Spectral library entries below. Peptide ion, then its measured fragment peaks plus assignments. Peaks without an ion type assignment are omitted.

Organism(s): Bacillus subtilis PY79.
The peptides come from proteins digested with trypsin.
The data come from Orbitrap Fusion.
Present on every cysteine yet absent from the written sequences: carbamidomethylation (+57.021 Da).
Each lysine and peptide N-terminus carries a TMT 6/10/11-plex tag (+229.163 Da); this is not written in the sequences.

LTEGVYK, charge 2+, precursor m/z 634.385
    136.076: 4 (Imm-Y)
    230.171: 100 (intact tag)
    315.260: 19 (a1)
    343.255: 20 (b1)
    376.277: 61 (y1)
    444.303: 11 (b2)
    539.341: 24 (y2)
    545.351: 5 (a3)
    573.347: 13 (b3)
    602.373: 65 (a4)
    630.369: 21 (b4)
    638.409: 6 (y3)
    695.432: 23 (y4)
    701.442: 12 (a5)
    729.437: 19 (b5)
    806.462: 4 (y5-H2O)
    824.475: 12 (y5)
    892.499: 11 (b6)
    925.522: 33 (y6)
Match confidence: 0.99

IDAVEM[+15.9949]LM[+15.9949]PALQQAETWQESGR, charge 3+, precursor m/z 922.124
    101.071: 2 (Imm-Q)
    102.055: 4 (Imm-E)
    141.102: 8 (int(PA-CO))
    158.092: 3 (y1-NH3)
    169.097: 17 (int(PA))
    175.119: 8 (y1)
    201.088: 2 (int(AE))
    230.170: 25 (intact tag)
    232.140: 5 (y2)
    242.150: 5 (int(LQ))
    245.095: 3 (int(M[+15.9949]P))
    257.125: 4 (int(QQ))
    259.075: 5 (int(EM[+15.9949]-H2O))
    261.127: 3 (int(M[+15.9949]L))
    277.085: 23 (int(EM[+15.9949]))
    282.181: 6 (int(PAL))
    288.136: 3 (int(TW))
    302.133: 2 (int(AET))
    315.260: 6 (a1)
    316.132: 4 (int(M[+15.9949]PA))
    319.173: 17 (y3)
    343.255: 4 (b1)
    370.211: 2 (int(LQQ))
    376.155: 2 (int(VEM[+15.9949]))
    410.240: 4 (int(PALQ))
    416.192: 2 (int(TWQ))
    448.217: 8 (y4)
    458.282: 28 (b2)
    501.325: 4 (a3)
    529.320: 49 (b3)
    559.246: 5 (y5-NH3)
    576.273: 9 (y5)
    600.394: 9 (a4)
    628.388: 78 (b4)
    729.439: 4 (a5)
    757.432: 99 (b5)
    762.355: 15 (y6)
    840.470: 35 (b6-CH4SO)
    863.403: 22 (y7)
    904.468: 100 (b6)
    953.554: 15 (b7-CH4SO)
    974.437: 4 (y8-H2O)
    989.555: 3 (a7)
    992.448: 19 (y8)
    1017.554: 28 (b7)
    1063.486: 31 (y9)
    1100.592: 20 (b8-CH4SO)
    1164.593: 12 (b8)
    1173.540: 4 (y10-H2O)
    1174.526: 11 (y10-NH3)
    1191.545: 21 (y10)
    1302.581: 11 (y11-NH3)
    1319.596: 18 (y11)
    1432.686: 12 (y12)
    1583.767: 3 (y14-NH3)
    1600.784: 19 (y14)
Match confidence: 0.99

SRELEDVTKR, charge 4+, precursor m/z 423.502
    102.055: 7 (Imm-E)
    112.087: 4 (Imm-R-NH3)
    158.093: 5 (y1-NH3)
    175.119: 26 (y1)
    230.171: 62 (intact tag)
    317.203: 3 (b1)
    456.278: 14 (b2-NH3)
    473.304: 9 (b2)
    479.781: 4 (y6-H2O^2)
    515.352: 7 (y2-NH3)
    585.322: 27 (b3-NH3)
    602.347: 7 (b3)
    616.400: 10 (y3-NH3)
    633.428: 3 (y3)
    698.406: 9 (b4-NH3)
    715.432: 5 (b4)
    732.494: 44 (y4)
    816.480: 16 (a5)
    844.475: 21 (b5)
    847.522: 15 (y5)
    942.478: 6 (b6-NH3)
    959.503: 100 (b6)
    976.565: 20 (y6)
    1058.566: 6 (b7)
    1089.649: 10 (y7)
    1131.618: 6 (a8)
    1141.609: 4 (b8-H2O)
    1159.618: 3 (b8)
    1200.679: 5 (y8-H2O)
    1218.692: 7 (y8)
    1690.988: 42 (precursor)
Match confidence: 0.99

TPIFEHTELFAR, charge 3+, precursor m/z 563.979
    102.055: 4 (Imm-E)
    110.071: 37 (Imm-H)
    120.081: 100 (Imm-F)
    175.119: 12 (y1)
    230.171: 52 (intact tag)
    303.224: 3 (a1)
    331.219: 13 (b1)
    506.312: 7 (y4)
    513.361: 7 (a3)
    541.357: 16 (b3)
    635.354: 9 (y5)
    660.431: 5 (a4)
    688.426: 11 (b4)
    736.401: 19 (y6)
    789.474: 5 (a5)
    817.469: 14 (b5)
    855.452: 7 (y7-H2O)
    873.460: 7 (y7)
    1002.506: 4 (y8)
Match confidence: 0.99

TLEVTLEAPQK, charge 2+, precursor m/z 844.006
    230.171: 100 (intact tag)
    303.224: 5 (a1)
    331.219: 12 (b1)
    376.277: 32 (y1)
    444.304: 6 (b2)
    545.354: 4 (a3)
    573.348: 27 (b3)
    601.391: 24 (y3)
    672.423: 17 (b4)
    755.456: 5 (b5-H2O)
    773.466: 9 (b5)
    886.552: 6 (b6)
    1015.597: 14 (b7)
    1086.633: 8 (b8)
    1687.006: 10 (precursor)
Match confidence: 0.99

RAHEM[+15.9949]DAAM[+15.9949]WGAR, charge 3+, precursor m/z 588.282
    110.071: 39 (Imm-H)
    158.092: 9 (y1-NH3)
    175.119: 44 (y1)
    229.129: 8 (y2-NH3)
    230.170: 41 (intact tag)
    286.151: 6 (y3-NH3)
    303.177: 9 (y3)
    440.283: 9 (b2-NH3)
    472.232: 15 (y4-NH3)
    489.258: 19 (y4)
    566.372: 51 (a3)
    572.295: 21 (y5-CH4SO)
    577.342: 39 (b3-NH3)
    594.367: 16 (b3)
    643.332: 25 (y6-CH4SO)
    695.415: 46 (a4)
    706.384: 26 (b4-NH3)
    707.331: 5 (y6)
    714.370: 43 (y7-CH4SO)
    723.411: 28 (b4)
    806.448: 12 (b5-CH4SO)
    829.399: 20 (y8-CH4SO)
    921.475: 100 (b6-CH4SO)
    957.478: 8 (a6)
    985.473: 28 (b6)
    1063.551: 31 (b8-CH4SO)
    1127.549: 17 (b8)
Match confidence: 0.99